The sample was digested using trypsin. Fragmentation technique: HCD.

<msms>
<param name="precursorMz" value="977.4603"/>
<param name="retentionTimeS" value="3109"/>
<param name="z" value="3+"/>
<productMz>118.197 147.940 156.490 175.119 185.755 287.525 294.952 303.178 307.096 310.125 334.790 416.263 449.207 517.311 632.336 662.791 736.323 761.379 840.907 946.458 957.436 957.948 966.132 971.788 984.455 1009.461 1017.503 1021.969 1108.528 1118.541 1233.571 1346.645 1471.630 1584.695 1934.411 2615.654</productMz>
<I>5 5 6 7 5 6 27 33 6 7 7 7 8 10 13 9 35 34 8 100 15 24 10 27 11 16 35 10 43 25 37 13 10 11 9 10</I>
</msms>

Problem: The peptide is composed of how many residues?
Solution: The peptide has 26 residues.

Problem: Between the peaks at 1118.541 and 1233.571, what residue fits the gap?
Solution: With a residue mass of 115.027, aspartate (D) matches the gap of 115.030.

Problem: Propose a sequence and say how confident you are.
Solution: HQATIDDEVVSM(ox)EILDTAGQEDTIQR
Certainty: 0.99

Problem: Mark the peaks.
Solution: 175.119 = y1; 303.178 = y2; 416.263 = y3; 517.311 = y4; 632.336 = y5; 662.791 = b12-H2O++; 736.323 = b13++; 761.379 = y6; 946.458 = y8; 957.436 = b17++; 971.788 = p-NH3+++; 984.455 = b18-NH3++; 1009.461 = b9; 1017.503 = y9; 1108.528 = b10; 1118.541 = y10; 1233.571 = y11; 1346.645 = y12; 1471.630 = b13

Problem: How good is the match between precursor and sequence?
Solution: Theoretical m/z = 977.4610, thus error = -0.7 ppm.

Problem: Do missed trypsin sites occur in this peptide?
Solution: Zero missed sites.

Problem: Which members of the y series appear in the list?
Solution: y1, y2, y3, y4, y5, y6, y8, y9, y10, y11 and y12.

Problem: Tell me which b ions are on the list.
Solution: b9, b10, b13 and b17.